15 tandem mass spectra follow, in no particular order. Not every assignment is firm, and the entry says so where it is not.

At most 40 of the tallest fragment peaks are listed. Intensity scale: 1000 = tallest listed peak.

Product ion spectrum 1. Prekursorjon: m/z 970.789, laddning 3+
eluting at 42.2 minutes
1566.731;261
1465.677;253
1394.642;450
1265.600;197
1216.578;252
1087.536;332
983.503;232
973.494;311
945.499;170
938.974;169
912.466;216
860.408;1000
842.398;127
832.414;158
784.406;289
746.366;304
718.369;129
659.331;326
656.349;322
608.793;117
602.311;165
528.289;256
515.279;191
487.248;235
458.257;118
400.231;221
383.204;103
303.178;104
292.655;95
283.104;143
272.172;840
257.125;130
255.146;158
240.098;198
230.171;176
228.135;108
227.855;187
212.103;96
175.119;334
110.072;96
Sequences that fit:
- [TMT6plex]-GGGGGSGSNLNEQTAED[Dehydrated]GQAQQQQQPR - 0.85
- something else - 0.15
Molecular formula: C112[13C]4H185N40[15N]O47 | Calculated monoisotopic mass: 2909.3451 Da | Bond coverage: 21 of 26 | Observed mass: 2909.345 Da
Labelled peaks:
* 860.41 = b9
* 272.17 = y2
* 1394.64 = y12
* 175.12 = y1
* 1087.54 = b11
* 659.33 = b7
* 656.35 = y5
* 973.49 = b10
* 746.37 = b8
* 784.41 = y6
* 1566.73 = y14
* 528.29 = y4
* 1465.68 = y13
* 1216.58 = b12
* 983.50 = y8
* 400.23 = y3
* 912.47 = y7
* 1265.60 = y11
* 515.28 = b5
* 230.17 = whole tag
* 945.50 = a10
* 602.31 = b6
* 832.41 = a9
* 255.15 = y2-NH3
* 283.10 = internal D[Dehydrated]GQ
* 257.13 = internal QQ
* 718.37 = a8
* 842.40 = b9-H2O
* 458.26 = b4
* 228.14 = internal NL
* 383.20 = y3-NH3

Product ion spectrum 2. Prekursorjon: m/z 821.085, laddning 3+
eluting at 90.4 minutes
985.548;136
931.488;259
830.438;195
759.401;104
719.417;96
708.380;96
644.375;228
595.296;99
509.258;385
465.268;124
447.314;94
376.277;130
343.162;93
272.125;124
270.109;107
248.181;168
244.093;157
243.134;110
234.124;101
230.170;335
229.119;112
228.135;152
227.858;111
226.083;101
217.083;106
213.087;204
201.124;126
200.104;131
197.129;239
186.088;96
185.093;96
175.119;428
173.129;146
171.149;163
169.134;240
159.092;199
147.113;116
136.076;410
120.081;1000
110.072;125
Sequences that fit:
- VVGDLAQFMVQNDLTADQVLER - 0.60
- something else - 0.40
Observed mass: 2460.233 Da
Labelled peaks:
* 120.08 = Imm-F
* 175.12 = y1
* 931.49 = y8
* 644.38 = y5
* 830.44 = b8
* 171.15 = a2
* 272.13 = internal VGD
* 759.40 = y6
* 343.16 = internal NDL

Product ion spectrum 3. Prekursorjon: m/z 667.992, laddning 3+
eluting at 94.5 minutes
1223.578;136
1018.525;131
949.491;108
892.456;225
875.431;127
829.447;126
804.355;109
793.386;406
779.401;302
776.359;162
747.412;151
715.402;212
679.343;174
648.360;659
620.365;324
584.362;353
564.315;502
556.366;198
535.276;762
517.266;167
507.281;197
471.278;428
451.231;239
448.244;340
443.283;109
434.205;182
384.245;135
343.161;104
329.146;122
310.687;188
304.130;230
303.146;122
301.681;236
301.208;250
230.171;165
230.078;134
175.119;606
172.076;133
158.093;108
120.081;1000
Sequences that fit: unidentified
Observed mass: 2000.954 Da

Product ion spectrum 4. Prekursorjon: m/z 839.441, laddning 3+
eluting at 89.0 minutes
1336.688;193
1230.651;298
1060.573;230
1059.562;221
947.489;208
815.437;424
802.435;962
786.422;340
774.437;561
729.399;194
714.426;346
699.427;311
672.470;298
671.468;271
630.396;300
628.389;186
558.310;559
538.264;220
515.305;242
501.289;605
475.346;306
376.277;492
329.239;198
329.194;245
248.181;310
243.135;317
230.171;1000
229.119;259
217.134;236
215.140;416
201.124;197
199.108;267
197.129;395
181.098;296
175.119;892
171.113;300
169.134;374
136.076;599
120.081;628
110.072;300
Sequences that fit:
- [TMT6plex]-VGDGPFPTEQLNDIGDLLQTR at M+2 - 0.90
Molecular formula: C107[13C]4H177N28[15N]O37 | Calculated monoisotopic mass: 2513.2965 Da | Bond coverage: 6 of 20 | Observed mass: 2515.301 Da (M+2 peak)
Labelled peaks:
* 230.17 = whole tag
* 802.44 = b6
* 175.12 = y1
* 120.08 = Imm-F
* 501.29 = b3
* 774.44 = a6
* 558.31 = b4
* 630.40 = y5
* 329.24 = b1

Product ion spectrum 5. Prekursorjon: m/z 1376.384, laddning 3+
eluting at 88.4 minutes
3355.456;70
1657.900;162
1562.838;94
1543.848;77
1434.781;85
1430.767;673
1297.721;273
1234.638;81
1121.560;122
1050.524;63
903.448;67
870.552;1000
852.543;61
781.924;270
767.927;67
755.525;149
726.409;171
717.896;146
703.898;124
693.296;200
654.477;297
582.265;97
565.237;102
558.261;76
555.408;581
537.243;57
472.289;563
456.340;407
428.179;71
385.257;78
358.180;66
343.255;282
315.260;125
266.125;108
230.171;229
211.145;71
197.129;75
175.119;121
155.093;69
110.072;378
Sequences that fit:
- [TMT6plex]-LLVVTDPNTDHQPIM[Oxidation]EASYVNIPVIAFTNTDSPLR at M+1 - 0.90
- [TMT6plex]-LLVVTDPNTDHQP[Oxidation]IMEASYVNIPVIAFTNTDSPLR at M+1 - 0.05
Molecular formula: C181[13C]4H294N45[15N]O58S | Calculated monoisotopic mass: 4125.1295 Da | Bond coverage: 19 of 34 | Observed mass: 4126.130 Da (M+1 peak)
Labelled peaks (best match):
* 870.55 = b6
* 1430.77 = y13
* 555.41 = b3
* 472.29 = y4
* 456.34 = b2
* 110.07 = Imm-H
* 654.48 = b4
* 343.26 = b1
* 1297.72 = b10
* 781.92 = b12²⁺
* 230.17 = whole tag
* 693.30 = internal PNTDHQ
* 1657.90 = y15
* 755.53 = b5
* 717.90 = b11²⁺
* 315.26 = a1
* 1121.56 = y10
* 175.12 = y1
* 266.13 = internal HQ
* 565.24 = internal PNTDH
* 1562.84 = b12
* 1434.78 = b11
* 1234.64 = y11
* 385.26 = y3
* 1543.85 = y14
* 558.26 = internal PIM[Oxidation]EA
* 197.13 = internal PV
* 428.18 = internal TDPN
* 211.15 = internal PI
* 903.45 = y8
* 358.18 = internal PIM[Oxidation]
* 1050.52 = y9
* 852.54 = b6-H2O

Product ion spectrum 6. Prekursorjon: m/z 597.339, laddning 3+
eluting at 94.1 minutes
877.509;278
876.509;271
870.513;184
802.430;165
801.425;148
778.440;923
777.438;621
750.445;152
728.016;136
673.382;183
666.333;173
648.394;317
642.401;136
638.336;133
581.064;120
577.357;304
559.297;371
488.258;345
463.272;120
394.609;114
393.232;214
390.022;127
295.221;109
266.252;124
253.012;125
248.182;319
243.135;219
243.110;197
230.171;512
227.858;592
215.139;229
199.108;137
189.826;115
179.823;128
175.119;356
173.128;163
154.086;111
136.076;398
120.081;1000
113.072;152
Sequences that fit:
- [TMT6plex]-YLAAEVLELAGNAAR - 0.99
Molecular formula: C77[13C]4H133N20[15N]O24 | Calculated monoisotopic mass: 1788.9937 Da | Bond coverage: 9 of 14 | Observed mass: 1788.995 Da
Labelled peaks:
* 777.44 = b5
* 230.17 = whole tag
* 136.08 = Imm-Y
* 559.30 = y6
* 175.12 = y1
* 488.26 = y5
* 648.39 = b4
* 577.36 = b3
* 877.51 = b6+i
* 876.51 = b6
* 393.23 = b1
* 243.11 = internal AGN
* 801.43 = y8

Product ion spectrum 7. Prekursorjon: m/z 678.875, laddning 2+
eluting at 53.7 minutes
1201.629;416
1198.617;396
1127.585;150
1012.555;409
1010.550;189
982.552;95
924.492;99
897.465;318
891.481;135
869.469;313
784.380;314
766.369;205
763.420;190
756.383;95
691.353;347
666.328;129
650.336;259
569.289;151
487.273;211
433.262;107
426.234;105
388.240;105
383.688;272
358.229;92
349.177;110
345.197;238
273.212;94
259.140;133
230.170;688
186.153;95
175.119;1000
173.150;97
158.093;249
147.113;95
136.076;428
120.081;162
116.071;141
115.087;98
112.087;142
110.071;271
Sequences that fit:
- [TMT6plex]-DAH[Oxidation]QSLLATR - 0.75
- something else - 0.25
Observed mass: 1355.735 Da
Labelled peaks:
* 175.12 = y1
* 230.17 = whole tag
* 1012.56 = y9
* 897.47 = b6
* 784.38 = b5
* 869.47 = a6
* 383.69 = b5-H2O²⁺
* 110.07 = Imm-H
* 158.09 = y1-NH3
* 345.20 = b1
* 766.37 = b5-H2O
* 1010.55 = b7
* 569.29 = b3
* 112.09 = Imm-R-NH3
* 259.14 = y2-NH3
* 388.24 = a2
* 924.49 = y8-NH3
* 982.55 = a7
* 756.38 = a5

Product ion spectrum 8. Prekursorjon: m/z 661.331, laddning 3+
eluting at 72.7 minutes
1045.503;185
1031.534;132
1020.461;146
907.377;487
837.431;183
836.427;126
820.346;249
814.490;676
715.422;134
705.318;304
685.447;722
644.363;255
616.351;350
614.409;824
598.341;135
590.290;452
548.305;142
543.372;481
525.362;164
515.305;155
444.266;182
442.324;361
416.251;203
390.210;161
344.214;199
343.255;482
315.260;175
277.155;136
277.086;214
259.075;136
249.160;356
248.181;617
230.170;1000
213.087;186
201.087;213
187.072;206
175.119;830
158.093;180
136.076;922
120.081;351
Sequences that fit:
- [TMT6plex]-LVTAAEM[Oxidation]LSDDAEQSR at M+1 - 0.99
Molecular formula: C78[13C]4H138N21[15N]O32S | Calculated monoisotopic mass: 1979.9673 Da | Bond coverage: 13 of 15 | Observed mass: 1980.971 Da (M+1 peak)
Labelled peaks:
* 230.17 = whole tag
* 175.12 = y1
* 614.41 = b4
* 685.45 = b5
* 814.49 = b6
* 907.38 = y8
* 343.26 = b1
* 543.37 = b3
* 590.29 = y5
* 442.32 = b2
* 705.32 = y6
* 820.35 = y7
* 277.09 = internal EM[Oxidation]
* 201.09 = internal AE
* 187.07 = internal DA
* 158.09 = y1-NH3
* 315.26 = a1
* 525.36 = b3-H2O
* 390.21 = y3
* 1020.46 = y9
* 259.08 = internal EM[Oxidation]-H2O

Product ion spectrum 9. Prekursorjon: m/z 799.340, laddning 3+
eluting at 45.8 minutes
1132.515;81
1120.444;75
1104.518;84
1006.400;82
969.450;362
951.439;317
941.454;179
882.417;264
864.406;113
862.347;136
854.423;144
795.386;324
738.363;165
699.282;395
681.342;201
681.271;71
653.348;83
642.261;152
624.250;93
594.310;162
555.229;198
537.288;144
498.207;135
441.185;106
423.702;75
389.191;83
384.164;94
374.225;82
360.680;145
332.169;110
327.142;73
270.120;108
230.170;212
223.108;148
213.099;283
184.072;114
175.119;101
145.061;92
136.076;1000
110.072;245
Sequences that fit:
- [TMT6plex]-GSYGSGGSSYGSGGGSYGSGGGGGGHG - 0.99
Molecular formula: C94[13C]4H139N30[15N]O40 | Calculated monoisotopic mass: 2394.9900 Da | Bond coverage: 21 of 26 | From protein: Keratin, type II cytoskeletal 1 (KRT1, P04264) | Species: Homo sapiens | Observed mass: 2394.998 Da
Labelled peaks:
* 136.08 = Imm-Y
* 699.28 = y10
* 969.45 = b9
* 795.39 = b7
* 951.44 = b9-H2O
* 213.10 = y2
* 882.42 = b8
* 110.07 = Imm-H
* 230.17 = whole tag
* 681.34 = b5
* 555.23 = y8
* 941.45 = a9
* 738.36 = b6
* 594.31 = b4
* 642.26 = y9
* 537.29 = b3
* 854.42 = a8
* 862.35 = y11
* 498.21 = y7
* 864.41 = b8-H2O
* 270.12 = y3
* 441.19 = y6
* 384.16 = y5
* 624.25 = y9-H2O
* 145.06 = internal GS
* 1104.52 = a10
* 653.35 = a5
* 1006.40 = y13
* 374.23 = b2
* 1132.52 = b10
* 1120.44 = y15
* 327.14 = y4
* 681.27 = y10-H2O

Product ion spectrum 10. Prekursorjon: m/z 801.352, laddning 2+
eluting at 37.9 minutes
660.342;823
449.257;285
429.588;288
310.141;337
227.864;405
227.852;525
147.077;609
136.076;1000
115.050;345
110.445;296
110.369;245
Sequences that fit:
- [TMT6plex]-AETEC[Carbamidomethyl]QNTEYQ - 0.65
- something else - 0.35
Observed mass: 1600.689 Da
Labelled peaks:
* 136.08 = Imm-Y
* 660.34 = b4
* 147.08 = y1
* 310.14 = y2

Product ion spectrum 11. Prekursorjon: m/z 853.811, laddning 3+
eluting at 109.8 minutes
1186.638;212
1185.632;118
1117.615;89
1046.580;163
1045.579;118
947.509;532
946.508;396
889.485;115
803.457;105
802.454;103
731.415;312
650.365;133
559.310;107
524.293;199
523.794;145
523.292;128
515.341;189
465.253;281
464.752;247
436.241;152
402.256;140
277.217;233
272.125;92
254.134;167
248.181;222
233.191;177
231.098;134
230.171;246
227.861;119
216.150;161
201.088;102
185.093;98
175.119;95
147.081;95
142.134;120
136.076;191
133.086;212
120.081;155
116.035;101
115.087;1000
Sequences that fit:
- [TMT6plex]-TAITDASGVASLLTTAEAVVTEIP - 0.85
- something else - 0.15
Molecular formula: C109[13C]4H192N25[15N]O40 | Calculated monoisotopic mass: 2558.3894 Da | Bond coverage: 7 of 23 | From protein: Heat shock protein 60A (Hsp60A, O02649) | Species: Drosophila melanogaster | Observed mass: 2558.411 Da
Labelled peaks:
* 946.51 = b8
* 731.42 = b5
* 230.17 = whole tag
* 515.34 = b3
* 402.26 = b2
* 1185.63 = b11-H2O
* 1045.58 = b9
* 889.49 = b7
* 803.46 = b6+i
* 802.45 = b6

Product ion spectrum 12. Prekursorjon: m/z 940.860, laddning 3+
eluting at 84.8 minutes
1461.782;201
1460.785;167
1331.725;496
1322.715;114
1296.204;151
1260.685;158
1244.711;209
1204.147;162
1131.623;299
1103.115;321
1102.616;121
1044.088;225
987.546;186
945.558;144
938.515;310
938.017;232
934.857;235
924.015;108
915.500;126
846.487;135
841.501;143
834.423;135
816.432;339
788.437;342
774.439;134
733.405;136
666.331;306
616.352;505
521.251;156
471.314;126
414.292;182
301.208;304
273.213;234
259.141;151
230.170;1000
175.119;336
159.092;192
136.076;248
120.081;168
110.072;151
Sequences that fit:
- [TMT6plex]-ALSDAEVSK[TMT6plex]SEIGEVLLVGGMTR at M+1 - 0.99
Molecular formula: C116[13C]8H213N29[15N]2O40S | Calculated monoisotopic mass: 2818.5516 Da | Bond coverage: 13 of 22 | From protein: Heat shock 70 kDa protein cognate 5 (Hsc70-5, P29845) | Species: Drosophila melanogaster | Observed mass: 2819.558 Da (M+1 peak)
Labelled peaks:
* 230.17 = whole tag
* 616.35 = b4
* 788.44 = b11²⁺
* 816.43 = b6
* 175.12 = y1
* 1103.12 = y19²⁺+i
* 938.52 = b14²⁺+i
* 301.21 = b1
* 1131.62 = y11
* 934.86 = precursor-NH3³⁺
* 273.21 = a1
* 938.02 = b14²⁺
* 1044.09 = b16²⁺
* 1244.71 = y12
* 1461.78 = y14+i
* 987.55 = b15²⁺
* 414.29 = b2
* 1460.79 = y14
* 521.25 = y5
* 259.14 = y2-NH3
* 945.56 = y9
* 733.41 = y7
* 846.49 = y8
* 915.50 = b7
* 1102.62 = y19²⁺

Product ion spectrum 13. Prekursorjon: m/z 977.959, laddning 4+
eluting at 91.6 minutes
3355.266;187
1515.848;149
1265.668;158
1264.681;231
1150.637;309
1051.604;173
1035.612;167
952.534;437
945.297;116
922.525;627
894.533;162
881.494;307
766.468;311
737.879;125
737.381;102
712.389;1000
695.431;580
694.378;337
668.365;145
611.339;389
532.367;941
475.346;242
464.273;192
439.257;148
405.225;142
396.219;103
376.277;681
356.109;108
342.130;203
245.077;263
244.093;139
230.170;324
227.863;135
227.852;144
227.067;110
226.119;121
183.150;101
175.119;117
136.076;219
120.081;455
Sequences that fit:
- [TMT6plex]-YAFTPLLDNPEDEDDEDEEDQFVADAYGVK[TMT6plex] at M+1 - 0.95
Molecular formula: C167[13C]8H253N35[15N]2O64 | Calculated monoisotopic mass: 3906.7889 Da | Bond coverage: 15 of 29 | From protein: GH17801p (Dmel\CG17660, Q9VQ34) | Species: Drosophila melanogaster | Observed mass: 3907.807 Da (M+1 peak)
Labelled peaks:
* 712.39 = b4
* 532.37 = y3
* 376.28 = y1
* 922.53 = b6
* 695.43 = y4
* 120.08 = Imm-F
* 952.53 = y7
* 611.34 = b3
* 694.38 = b4-H2O
* 230.17 = whole tag
* 766.47 = y5
* 1150.64 = b8
* 881.49 = y6
* 245.08 = internal ED
* 475.35 = y2
* 1264.68 = b9
* 136.08 = Imm-Y
* 342.13 = internal PED
* 464.27 = b2
* 1051.60 = y8
* 1035.61 = b7
* 894.53 = a6
* 439.26 = internal PLLD
* 244.09 = internal DQ
* 227.07 = internal ED-H2O

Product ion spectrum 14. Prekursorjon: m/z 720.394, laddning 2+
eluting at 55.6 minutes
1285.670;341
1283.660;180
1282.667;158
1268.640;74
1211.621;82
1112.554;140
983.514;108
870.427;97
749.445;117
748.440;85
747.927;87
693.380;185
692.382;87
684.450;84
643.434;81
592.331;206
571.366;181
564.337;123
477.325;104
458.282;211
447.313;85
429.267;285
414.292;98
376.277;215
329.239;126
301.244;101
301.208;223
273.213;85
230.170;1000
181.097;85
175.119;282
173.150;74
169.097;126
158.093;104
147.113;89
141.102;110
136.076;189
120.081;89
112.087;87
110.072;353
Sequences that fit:
- [TMT6plex]-VEIIAND[Dehydrated]QGNR - 0.80
- something else - 0.20
Observed mass: 1438.773 Da
Labelled peaks:
* 230.17 = whole tag
* 175.12 = y1
* 458.28 = b2
* 571.37 = b3
* 329.24 = b1
* 158.09 = y1-NH3
* 301.24 = a1
* 112.09 = Imm-R-NH3
* 684.45 = b4

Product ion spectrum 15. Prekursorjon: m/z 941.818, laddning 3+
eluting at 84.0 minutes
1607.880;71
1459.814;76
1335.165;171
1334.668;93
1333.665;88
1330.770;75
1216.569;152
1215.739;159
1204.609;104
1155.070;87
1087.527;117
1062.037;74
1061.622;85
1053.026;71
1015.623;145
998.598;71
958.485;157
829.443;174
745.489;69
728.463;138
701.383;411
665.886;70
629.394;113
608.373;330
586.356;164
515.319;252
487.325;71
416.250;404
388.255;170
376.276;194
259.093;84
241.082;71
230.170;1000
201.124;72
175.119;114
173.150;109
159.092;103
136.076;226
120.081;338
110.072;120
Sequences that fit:
- [TMT6plex]-WVADQEEEFEDSLGNVVNRK[TMT6plex] at M+1 - 0.99
Molecular formula: C118[13C]8H194N30[15N]2O41 | Calculated monoisotopic mass: 2821.4288 Da | Bond coverage: 14 of 19 | From protein: Splicing factor 3A subunit 3 (noi, O46106) | Species: Drosophila melanogaster | Observed mass: 2822.432 Da (M+1 peak)
Labelled peaks:
* 230.17 = whole tag
* 701.38 = b4
* 416.25 = b1
* 120.08 = Imm-F
* 608.37 = y9²⁺
* 515.32 = b2
* 376.28 = y1
* 829.44 = b5
* 388.26 = a1
* 586.36 = b3
* 1215.74 = y9
* 958.49 = b6
* 1216.57 = b8
* 1015.62 = y7
* 728.46 = y4-NH3
* 1087.53 = b7
* 629.39 = y3-NH3
* 159.09 = Imm-W
* 259.09 = internal EE
* 1459.81 = y11
* 1330.77 = y10
* 201.12 = internal SL
* 241.08 = internal EE-H2O
* 1053.03 = y16-NH3²⁺
* 487.33 = a2
* 998.60 = y7-NH3
* 665.89 = y10²⁺
* 745.49 = y4

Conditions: The sample is from Drosophila melanogaster. iPOND (isolation of proteins on nascent DNA) coupled to TMT quantitative proteomics was used to identify replication fork-associated proteins in post-MZT Drosophila embryos and cultured S2 cells. EdU pulse-labelled samples were compared with thymidine chase controls across biological replicates multiplexed in one TMT experiment per system. Conditions of this sample: extract: iPOND streptavidin pull-down of EdU-labelled nascent chromatin; multiplexed conditions: EdU pulse and thymidine chase replicates. The enzyme used for digestion was trypsin. Method used for fragmentation: HCD.